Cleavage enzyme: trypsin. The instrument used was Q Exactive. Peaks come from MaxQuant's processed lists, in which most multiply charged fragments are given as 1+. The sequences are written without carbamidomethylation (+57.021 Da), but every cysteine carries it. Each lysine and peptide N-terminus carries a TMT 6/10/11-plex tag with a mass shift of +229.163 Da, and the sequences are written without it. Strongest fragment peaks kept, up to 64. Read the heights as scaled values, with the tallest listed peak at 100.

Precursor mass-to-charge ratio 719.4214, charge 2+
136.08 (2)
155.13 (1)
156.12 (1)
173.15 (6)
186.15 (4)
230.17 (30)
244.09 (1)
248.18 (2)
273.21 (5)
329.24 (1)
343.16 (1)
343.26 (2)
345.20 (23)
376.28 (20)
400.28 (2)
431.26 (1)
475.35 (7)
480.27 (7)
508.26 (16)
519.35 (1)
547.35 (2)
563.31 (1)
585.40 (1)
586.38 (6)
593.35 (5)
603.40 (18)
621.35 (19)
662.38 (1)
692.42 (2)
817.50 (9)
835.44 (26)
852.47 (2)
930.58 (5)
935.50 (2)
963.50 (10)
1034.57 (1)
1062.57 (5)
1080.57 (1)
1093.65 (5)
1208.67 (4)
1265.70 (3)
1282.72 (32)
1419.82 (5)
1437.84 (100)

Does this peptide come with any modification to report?
No reportable modification.

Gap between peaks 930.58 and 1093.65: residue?
Peak-to-peak difference 163.07; matches tyrosine (Y), residue mass 163.06.

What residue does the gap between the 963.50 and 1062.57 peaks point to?
Gap 99.07: valine (V), residue mass 99.07.

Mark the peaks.
  376.28 y1 +K
  475.35 y2 +V
  603.40 y3 +Q
  817.50 y5 +VD
  930.58 y6 +L
  1093.65 y7 +Y
  345.20 b1 +D
  508.26 b2 +Y
  621.35 b3 +L
  835.44 b5 +VD
  963.50 b6 +Q
  1062.57 b7 +V
  585.40 y3-H2O
  586.38 y3-NH3
  480.27 a2
  593.35 a3
  935.50 a6
  1034.57 a7
  1437.84 precursor
  244.09 int. DQ
  343.16 int. VDQ
  136.08 imm. Y
  230.17 tag ion

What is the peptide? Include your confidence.
DYLVDQVK, 99%

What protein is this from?
Thiol:disulfide interchange protein (H16_A0161, Q0KFA8), residues 200 to 207.

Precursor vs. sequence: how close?
The calculated m/z equals 719.4213; accordingly, the error equals +0.1 ppm.

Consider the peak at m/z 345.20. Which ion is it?
Ion: b1. m/z: 345.20. Corresponds to the first residue (D), charge 1+.

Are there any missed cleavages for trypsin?
Missed sites: 0.